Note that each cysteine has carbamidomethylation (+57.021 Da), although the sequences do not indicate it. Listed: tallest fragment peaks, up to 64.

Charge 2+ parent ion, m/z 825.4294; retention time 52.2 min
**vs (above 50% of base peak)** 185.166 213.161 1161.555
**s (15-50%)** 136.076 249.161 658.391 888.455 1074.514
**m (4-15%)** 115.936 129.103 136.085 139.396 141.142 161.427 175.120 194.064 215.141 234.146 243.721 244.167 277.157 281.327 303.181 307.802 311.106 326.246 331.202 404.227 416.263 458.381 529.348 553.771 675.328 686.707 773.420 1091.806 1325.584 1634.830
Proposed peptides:
1. LVLYSGEDDELLQR - very high
Modified residues: none; Calculated mass: 1648.8308 Da; Precursor mass error: +8.1 ppm; Backbone bonds with an ion: 11 of 13
Peak annotations: y1 at 175.120 | y2 at 303.181 | y3 at 416.263 | y4 at 529.348 | y5 at 658.391 | y6 at 773.420 | y7 at 888.455 | y9 at 1074.514 | y10 at 1161.555 | b2 at 213.161 | b3 at 326.246 | a2 at 185.166 | LY-CO internal at 249.161 | LY internal at 277.157 | imm. Y at 136.076

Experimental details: Species of origin: Homo sapiens. These are HCD spectra.